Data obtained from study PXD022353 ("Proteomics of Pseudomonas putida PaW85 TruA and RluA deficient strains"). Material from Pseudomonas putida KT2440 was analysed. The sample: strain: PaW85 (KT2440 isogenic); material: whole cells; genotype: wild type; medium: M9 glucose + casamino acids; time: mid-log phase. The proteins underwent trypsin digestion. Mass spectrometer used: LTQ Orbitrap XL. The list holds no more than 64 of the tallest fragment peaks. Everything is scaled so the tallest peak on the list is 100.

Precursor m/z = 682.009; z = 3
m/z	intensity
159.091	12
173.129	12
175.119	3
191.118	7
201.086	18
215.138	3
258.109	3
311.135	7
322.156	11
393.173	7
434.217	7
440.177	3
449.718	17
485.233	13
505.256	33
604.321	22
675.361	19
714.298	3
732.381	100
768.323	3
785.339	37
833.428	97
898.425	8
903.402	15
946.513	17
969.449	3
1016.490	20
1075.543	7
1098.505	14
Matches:
* QAQEAGEALAEITGAVAQMR (0.99)
Elemental formula: C84H142N26O31S
Monoisotopic mass: 2043.0055 Da
Matched intensity: 76%
Bond coverage: 11 of 19
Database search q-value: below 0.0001
Taxon: Pseudomonas putida
Measured neutral mass: 2043.005 Da
Order not fixed by the main ion series: Q1-E7, A10-E11, Q18-M19
Matched peaks: 175.119 [y1], 201.086 [int(EA)], 215.138 [int(IT)], 258.109 [int(QE)], 311.135 [b3-NH3], 434.217 [y3], 440.177 [b4-NH3], 505.256 [y4], 604.321 [y5], 675.361 [y6], 714.298 [b7], 732.381 [y7], 785.339 [b8], 833.428 [y8], 898.425 [b9], 946.513 [y9], 1098.505 [b11]